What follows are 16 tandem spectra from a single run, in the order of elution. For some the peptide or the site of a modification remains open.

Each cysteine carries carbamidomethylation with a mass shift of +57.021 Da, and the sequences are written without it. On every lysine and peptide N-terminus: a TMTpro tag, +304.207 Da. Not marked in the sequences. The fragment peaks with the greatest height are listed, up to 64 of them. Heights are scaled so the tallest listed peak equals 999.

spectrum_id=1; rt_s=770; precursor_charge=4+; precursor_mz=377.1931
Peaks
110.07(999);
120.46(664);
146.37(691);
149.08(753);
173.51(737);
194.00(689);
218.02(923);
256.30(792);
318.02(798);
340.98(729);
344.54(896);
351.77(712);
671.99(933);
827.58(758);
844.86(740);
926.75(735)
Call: unknown

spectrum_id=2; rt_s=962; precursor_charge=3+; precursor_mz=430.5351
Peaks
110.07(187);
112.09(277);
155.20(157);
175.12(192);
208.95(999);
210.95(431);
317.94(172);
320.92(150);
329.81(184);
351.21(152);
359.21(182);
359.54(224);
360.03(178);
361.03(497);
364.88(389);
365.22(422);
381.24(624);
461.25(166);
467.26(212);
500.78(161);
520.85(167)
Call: none found

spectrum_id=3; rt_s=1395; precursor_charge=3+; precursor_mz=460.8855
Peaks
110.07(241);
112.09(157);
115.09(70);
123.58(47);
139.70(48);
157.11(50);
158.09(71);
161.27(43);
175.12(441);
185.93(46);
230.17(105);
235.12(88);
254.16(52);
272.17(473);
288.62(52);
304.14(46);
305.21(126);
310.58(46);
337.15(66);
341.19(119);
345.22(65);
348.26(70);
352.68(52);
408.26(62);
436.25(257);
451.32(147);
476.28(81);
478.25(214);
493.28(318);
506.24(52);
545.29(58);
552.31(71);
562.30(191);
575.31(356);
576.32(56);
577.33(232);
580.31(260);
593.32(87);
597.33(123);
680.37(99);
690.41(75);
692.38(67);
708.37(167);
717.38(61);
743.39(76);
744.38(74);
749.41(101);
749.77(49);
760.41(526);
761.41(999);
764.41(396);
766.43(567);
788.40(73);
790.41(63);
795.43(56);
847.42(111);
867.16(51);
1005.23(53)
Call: M(ox)AGQPHS(ph)PR, probability 90%
Theoretical neutral mass: 1379.6342 Da; Share of listed intensity explained: 36%; Backbone bonds with an ion: 5 of 8; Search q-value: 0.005; Stretches of unproven order: M1-G3, H6-S7
Ion assignments: {"272.17": "y2", "175.12": "y1", "575.31": "y5-H3PO4", "580.31": "b3", "110.07": "imm H", "478.25": "y4-H3PO4", "562.30": "b3-H2O", "708.37": "b4", "112.09": "imm R-NH3", "305.21": "whole tag", "341.19": "y3-H3PO4", "680.37": "a4", "158.09": "y1-NH3", "552.31": "a3", "337.15": "y5++", "288.62": "y4++", "254.16": "y2-H2O", "157.11": "y1-H2O"}

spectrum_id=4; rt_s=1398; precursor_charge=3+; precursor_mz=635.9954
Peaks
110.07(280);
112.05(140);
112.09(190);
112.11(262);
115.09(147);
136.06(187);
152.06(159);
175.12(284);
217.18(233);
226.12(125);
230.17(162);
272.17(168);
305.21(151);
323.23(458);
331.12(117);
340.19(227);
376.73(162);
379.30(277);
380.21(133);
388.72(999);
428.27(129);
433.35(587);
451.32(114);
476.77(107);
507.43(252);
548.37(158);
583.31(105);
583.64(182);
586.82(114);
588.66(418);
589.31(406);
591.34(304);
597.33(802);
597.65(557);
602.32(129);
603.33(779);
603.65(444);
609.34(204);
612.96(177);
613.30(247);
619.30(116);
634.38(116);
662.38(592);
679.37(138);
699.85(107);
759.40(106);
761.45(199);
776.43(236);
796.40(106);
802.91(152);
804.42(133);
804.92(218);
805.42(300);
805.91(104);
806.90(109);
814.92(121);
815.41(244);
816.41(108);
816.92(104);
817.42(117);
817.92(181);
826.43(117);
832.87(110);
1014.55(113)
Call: unassigned

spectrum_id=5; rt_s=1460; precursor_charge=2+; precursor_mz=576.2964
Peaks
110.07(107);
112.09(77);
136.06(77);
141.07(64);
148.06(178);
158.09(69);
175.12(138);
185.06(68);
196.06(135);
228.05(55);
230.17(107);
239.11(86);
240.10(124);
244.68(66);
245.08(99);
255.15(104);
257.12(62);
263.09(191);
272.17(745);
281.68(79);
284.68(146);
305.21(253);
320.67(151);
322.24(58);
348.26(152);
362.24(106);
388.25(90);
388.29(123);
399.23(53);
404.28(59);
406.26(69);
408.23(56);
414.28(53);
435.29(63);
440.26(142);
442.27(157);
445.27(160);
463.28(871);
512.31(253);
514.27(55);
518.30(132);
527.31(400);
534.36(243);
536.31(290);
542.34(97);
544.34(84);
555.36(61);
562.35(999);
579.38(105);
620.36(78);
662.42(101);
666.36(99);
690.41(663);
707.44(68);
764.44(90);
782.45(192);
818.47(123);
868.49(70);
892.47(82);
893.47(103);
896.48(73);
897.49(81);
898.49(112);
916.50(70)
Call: GTVQQADE, probability 95%
Theoretical neutral mass: 1150.5791 Da; Share of listed intensity explained: 41%; Backbone bonds with an ion: 7 of 7; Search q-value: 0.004; Stretches of unproven order: none
Ion assignments: {"562.35": "b3", "463.28": "b2", "690.41": "b4", "305.21": "whole tag", "534.36": "a3", "263.09": "y2", "148.06": "y1", "445.27": "b2-H2O", "818.47": "b5", "362.24": "b1", "662.42": "a4", "245.08": "y2-H2O", "544.34": "b3-H2O", "435.29": "a2"}

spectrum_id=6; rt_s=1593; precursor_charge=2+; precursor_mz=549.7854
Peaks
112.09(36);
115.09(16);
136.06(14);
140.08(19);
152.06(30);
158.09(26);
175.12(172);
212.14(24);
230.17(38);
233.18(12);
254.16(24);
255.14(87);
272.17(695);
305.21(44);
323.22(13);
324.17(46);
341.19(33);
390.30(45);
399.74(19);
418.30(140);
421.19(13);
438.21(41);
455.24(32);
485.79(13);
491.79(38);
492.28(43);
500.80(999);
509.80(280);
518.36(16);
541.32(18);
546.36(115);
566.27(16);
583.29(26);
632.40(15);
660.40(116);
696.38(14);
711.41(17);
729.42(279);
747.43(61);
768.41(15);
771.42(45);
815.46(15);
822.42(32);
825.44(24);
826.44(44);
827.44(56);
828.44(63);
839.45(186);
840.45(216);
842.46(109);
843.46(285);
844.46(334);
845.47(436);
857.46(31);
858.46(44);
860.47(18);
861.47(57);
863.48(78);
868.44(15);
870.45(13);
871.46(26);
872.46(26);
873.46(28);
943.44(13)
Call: LQGGS(ph)PR, probability 75%
Ion assignments: {"500.80": "p-H3PO4++", "272.17": "y2", "729.42": "b5-H3PO4", "175.12": "y1", "418.30": "b1", "660.40": "b4", "546.36": "b2", "255.14": "y2-NH3", "390.30": "a1", "305.21": "whole tag", "112.09": "imm R-NH3", "341.19": "y3-H3PO4", "455.24": "y5-H3PO4", "583.29": "y6-H3PO4", "158.09": "y1-NH3", "254.16": "y2-H2O", "518.36": "a2", "632.40": "a4"}

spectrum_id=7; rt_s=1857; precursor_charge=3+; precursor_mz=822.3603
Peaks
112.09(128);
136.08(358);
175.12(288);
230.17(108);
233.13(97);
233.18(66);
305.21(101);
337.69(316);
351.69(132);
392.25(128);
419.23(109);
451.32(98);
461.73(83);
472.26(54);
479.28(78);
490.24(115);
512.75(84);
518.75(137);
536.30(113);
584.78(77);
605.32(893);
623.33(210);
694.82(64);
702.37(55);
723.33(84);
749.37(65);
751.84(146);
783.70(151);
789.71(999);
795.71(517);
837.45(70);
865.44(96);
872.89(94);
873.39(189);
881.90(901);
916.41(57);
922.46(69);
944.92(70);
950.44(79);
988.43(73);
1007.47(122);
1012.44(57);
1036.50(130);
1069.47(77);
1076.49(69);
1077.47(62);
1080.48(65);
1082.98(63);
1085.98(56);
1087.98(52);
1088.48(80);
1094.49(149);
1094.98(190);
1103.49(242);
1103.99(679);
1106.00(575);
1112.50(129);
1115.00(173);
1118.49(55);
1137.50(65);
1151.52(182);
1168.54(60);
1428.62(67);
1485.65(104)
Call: no peptide assigned

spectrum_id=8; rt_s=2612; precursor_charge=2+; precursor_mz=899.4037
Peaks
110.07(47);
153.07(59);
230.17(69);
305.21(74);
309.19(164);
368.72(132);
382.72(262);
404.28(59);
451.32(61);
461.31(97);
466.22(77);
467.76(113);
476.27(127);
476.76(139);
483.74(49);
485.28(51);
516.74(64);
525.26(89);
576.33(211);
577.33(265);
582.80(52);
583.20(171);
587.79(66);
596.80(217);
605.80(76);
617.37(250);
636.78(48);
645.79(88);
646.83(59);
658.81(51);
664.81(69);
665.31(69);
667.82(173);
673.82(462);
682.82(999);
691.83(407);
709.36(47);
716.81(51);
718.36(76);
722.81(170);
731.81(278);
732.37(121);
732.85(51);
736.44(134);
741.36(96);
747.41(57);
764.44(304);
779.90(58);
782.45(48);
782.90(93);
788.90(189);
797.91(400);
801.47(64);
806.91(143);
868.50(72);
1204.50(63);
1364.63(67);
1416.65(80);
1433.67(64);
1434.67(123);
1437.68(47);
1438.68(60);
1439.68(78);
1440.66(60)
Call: no confident match

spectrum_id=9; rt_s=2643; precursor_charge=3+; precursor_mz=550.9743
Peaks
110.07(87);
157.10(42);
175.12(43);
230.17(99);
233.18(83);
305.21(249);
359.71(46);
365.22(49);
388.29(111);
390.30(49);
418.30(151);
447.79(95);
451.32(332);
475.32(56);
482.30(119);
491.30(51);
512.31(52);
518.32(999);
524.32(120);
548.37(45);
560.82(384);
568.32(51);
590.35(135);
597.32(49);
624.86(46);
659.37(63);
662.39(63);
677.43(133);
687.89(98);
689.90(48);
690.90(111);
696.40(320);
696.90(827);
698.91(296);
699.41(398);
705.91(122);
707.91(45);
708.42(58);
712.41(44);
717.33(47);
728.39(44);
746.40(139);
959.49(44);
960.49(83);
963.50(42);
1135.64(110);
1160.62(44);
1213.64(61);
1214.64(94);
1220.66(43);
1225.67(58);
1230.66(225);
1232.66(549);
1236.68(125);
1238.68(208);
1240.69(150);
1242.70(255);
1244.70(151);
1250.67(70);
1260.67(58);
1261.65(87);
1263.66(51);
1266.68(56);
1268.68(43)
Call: LGDS(ph)SLSRK, probability 85%; alternatively LGDSS(ph)LSRK, probability 5%
Positional isomers that this scan does not fully resolve.
Theoretical neutral mass: 1649.8999 Da; Share of listed intensity explained: 30%; Backbone bonds with an ion: 5 of 8; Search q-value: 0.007; Stretches of unproven order: S5-R8
Ion assignments for the leading candidate: {"518.32": "p-H3PO4+++", "451.32": "y1", "305.21": "whole tag", "418.30": "b1", "746.40": "b5-H3PO4", "590.35": "b3", "677.43": "y3-NH3", "482.30": "y6-H3PO4++", "1135.64": "y8-H3PO4", "447.79": "y5++", "659.37": "b4-H3PO4", "475.32": "b2", "568.32": "y8-H3PO4++", "390.30": "a1"}

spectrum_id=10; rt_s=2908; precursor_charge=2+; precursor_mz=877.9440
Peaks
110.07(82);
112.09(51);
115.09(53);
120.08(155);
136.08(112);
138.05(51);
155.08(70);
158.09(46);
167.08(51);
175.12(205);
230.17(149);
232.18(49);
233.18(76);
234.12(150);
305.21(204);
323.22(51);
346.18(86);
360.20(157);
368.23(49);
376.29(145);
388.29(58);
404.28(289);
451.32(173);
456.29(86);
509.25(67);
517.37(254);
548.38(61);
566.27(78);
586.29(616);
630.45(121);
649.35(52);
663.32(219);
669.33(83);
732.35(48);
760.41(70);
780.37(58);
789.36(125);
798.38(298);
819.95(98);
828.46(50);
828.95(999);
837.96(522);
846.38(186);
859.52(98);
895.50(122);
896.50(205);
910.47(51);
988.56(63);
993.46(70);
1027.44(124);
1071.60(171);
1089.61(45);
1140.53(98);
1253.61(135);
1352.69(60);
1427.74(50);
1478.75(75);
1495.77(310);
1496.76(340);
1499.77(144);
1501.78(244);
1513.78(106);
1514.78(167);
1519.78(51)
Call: VLIGGDET(ph)PEGQR, probability 80%
Ion assignments: {"828.95": "p-H3PO4++", "586.29": "y5", "798.38": "y7-H3PO4", "404.28": "b1", "517.37": "b2", "175.12": "y1", "305.21": "whole tag", "1071.60": "b8-H3PO4", "360.20": "y3", "376.29": "a1", "1253.61": "y12-H3PO4", "1027.44": "y10-H3PO4", "630.45": "b3", "859.52": "b6", "1140.53": "y11-H3PO4", "669.33": "y6-H3PO4", "988.56": "b7", "112.09": "imm R-NH3", "158.09": "y1-NH3"}

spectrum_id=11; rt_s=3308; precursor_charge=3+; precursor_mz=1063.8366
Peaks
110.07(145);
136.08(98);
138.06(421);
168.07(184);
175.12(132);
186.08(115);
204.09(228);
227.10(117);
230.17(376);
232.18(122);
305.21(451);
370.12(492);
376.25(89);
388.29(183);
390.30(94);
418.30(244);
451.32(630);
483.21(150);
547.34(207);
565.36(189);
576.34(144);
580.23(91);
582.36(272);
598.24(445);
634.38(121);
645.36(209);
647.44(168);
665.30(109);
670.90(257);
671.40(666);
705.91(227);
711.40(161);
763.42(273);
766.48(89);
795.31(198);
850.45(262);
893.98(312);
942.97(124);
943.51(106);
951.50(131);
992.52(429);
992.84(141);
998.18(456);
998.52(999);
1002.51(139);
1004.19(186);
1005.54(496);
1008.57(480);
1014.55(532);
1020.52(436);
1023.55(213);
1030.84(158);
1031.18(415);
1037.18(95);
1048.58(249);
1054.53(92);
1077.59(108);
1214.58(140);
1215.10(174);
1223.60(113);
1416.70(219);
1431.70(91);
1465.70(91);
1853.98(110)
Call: unassigned

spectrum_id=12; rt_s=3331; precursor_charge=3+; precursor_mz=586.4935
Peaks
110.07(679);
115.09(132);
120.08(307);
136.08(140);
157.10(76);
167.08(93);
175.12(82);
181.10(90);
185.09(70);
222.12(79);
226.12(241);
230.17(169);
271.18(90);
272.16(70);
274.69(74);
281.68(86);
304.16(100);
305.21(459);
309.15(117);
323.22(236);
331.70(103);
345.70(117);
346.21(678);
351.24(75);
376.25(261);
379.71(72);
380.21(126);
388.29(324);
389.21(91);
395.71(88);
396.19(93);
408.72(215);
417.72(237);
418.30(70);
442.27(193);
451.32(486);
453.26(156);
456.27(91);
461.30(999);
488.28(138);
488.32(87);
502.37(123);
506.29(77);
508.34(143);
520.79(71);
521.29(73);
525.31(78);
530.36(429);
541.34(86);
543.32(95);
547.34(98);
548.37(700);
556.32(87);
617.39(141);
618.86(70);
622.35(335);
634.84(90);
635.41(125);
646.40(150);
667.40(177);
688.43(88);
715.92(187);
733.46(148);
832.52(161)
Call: unassigned

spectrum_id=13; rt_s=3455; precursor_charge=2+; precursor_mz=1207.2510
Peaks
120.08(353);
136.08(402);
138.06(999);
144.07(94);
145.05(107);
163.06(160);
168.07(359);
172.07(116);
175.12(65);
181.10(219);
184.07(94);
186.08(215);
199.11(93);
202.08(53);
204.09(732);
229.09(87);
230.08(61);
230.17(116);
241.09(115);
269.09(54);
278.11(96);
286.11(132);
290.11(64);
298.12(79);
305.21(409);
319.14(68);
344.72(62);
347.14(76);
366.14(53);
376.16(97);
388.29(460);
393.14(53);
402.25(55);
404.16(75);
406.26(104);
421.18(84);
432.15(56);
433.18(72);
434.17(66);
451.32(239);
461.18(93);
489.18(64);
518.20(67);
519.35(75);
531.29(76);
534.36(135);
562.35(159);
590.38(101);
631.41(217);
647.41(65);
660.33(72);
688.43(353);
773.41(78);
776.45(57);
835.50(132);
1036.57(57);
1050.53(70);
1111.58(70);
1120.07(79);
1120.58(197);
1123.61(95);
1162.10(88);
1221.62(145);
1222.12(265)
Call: unassigned

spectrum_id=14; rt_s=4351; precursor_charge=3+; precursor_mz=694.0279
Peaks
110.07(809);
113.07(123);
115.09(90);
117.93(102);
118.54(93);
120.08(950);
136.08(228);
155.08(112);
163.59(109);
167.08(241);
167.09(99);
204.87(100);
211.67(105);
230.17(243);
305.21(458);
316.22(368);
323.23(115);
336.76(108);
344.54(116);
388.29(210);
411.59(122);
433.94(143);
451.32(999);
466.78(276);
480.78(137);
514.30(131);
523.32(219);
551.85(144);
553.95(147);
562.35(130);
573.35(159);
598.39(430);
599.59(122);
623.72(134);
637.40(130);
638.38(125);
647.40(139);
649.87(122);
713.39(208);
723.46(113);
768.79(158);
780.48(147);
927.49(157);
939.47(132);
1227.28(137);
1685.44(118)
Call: unknown

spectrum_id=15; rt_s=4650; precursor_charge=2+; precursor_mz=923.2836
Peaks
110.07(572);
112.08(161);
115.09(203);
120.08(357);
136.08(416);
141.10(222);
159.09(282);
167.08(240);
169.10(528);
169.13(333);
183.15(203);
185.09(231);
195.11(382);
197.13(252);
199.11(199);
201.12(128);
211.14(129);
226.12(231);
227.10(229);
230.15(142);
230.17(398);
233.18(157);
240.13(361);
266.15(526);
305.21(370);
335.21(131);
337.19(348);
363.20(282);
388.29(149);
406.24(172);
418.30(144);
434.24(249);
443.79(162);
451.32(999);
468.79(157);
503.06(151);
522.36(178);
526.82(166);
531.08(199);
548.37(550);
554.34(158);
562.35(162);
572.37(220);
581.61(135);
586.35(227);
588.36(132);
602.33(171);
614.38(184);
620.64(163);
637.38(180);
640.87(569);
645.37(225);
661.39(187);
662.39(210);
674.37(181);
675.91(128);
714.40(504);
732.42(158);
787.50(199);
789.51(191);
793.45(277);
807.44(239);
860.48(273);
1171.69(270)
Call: no confident match

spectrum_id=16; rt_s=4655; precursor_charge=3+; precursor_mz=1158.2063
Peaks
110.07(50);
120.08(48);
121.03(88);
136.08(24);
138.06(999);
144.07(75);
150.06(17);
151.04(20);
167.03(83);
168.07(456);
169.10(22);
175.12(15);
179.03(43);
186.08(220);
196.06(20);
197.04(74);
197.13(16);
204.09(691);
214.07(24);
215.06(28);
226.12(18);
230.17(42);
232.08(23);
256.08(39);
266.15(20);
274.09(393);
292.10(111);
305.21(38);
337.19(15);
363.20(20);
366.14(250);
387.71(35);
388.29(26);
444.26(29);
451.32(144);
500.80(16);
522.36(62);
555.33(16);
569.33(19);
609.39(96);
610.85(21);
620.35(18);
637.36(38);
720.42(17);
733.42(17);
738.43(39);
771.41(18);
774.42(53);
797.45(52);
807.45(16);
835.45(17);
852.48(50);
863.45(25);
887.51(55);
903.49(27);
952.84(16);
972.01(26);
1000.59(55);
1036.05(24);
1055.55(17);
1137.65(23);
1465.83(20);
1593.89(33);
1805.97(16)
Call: no peptide assigned

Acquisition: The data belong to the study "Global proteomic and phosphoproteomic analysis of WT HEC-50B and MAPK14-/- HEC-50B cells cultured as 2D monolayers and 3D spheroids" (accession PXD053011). Species sampled: Homo sapiens. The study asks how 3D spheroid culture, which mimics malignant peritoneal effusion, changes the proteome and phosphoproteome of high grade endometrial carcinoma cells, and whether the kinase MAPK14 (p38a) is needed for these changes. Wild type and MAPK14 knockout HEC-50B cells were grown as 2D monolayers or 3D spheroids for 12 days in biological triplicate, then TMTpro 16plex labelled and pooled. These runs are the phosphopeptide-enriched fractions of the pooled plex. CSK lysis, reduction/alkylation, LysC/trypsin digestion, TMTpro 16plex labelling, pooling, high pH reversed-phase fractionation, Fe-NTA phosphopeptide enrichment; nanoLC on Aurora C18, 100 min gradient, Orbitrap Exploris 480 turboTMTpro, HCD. Recorded for this sample: strain: HEC-50B; material: cells; time: 12 days culture; extract: phosphopeptides (Fe-NTA enrichment); mixed conditions: wild type and MAPK14 knockout, 2D monolayer and 3D spheroid; fraction: 4. The proteins were cleaved with trypsin. Measured on Orbitrap Exploris 480 (HCD).